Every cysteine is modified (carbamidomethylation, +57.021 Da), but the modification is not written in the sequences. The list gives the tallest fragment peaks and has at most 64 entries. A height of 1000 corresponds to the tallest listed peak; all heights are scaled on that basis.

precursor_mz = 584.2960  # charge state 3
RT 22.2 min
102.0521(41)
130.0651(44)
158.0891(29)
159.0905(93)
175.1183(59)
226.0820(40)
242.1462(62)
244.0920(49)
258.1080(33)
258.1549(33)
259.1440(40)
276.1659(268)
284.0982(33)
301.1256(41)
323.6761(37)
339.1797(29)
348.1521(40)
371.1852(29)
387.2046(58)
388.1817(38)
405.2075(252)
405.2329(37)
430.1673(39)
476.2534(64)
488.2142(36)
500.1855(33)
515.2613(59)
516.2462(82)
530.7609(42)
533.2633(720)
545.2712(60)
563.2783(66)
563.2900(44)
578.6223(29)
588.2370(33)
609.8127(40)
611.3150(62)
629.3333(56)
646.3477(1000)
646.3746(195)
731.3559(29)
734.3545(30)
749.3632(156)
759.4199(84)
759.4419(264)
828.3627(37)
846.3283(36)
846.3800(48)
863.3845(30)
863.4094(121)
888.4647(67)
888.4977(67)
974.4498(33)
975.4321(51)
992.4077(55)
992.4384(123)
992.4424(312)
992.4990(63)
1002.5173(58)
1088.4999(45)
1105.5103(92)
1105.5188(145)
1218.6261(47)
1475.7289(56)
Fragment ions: 159.0905 imm W, 175.1183 y1, 226.0820 NE-H2O internal, 244.0920 NE internal, 258.1080 QE internal, 258.1549 y2-H2O, 259.1440 b2-NH3, 276.1659 b2, 301.1256 WN internal, 323.6761 y5^2, 348.1521 FEA internal, 387.2046 b3-H2O, 388.1817 b3-NH3, 405.2075 b3, 430.1673 WNE internal, 476.2534 b4, 488.2142 b8-NH3^2, 515.2613 y4-H2O, 516.2462 y4-NH3, 533.2633 y4, 545.2712 b5-H2O, 563.2783 b5, 578.6223 precursor-NH3^3, 609.8127 b10^2, 629.3333 y5-NH3, 646.3477 y5, 731.3559 b6-H2O, 749.3632 b6, 759.4419 y6, 846.3800 b7-NH3, 863.4094 b7, 888.4647 y7, 974.4498 b8-H2O, 975.4321 b8-NH3, 992.4424 b8, 1002.5173 y8, 1088.4999 b9-NH3, 1105.5188 b9, 1218.6261 b10, 1475.7289 b12
Leading candidate: KFEASWNELLQETR (prob. 0.99)
Mods: none | Elemental formula: C78H119N21O25 | Monoisotopic mass: 1749.8686 Da | Mass error: -1.4 ppm | Backbone bonds with an ion: 11 of 13 | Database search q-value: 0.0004 | Observed mass: 1749.866 Da | Residues the ladder does not order: K1-F2, Q11-E12

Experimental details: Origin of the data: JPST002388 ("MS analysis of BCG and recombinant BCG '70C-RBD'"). Enzyme used for proteolysis: trypsin. Data acquired on TripleTOF 5600.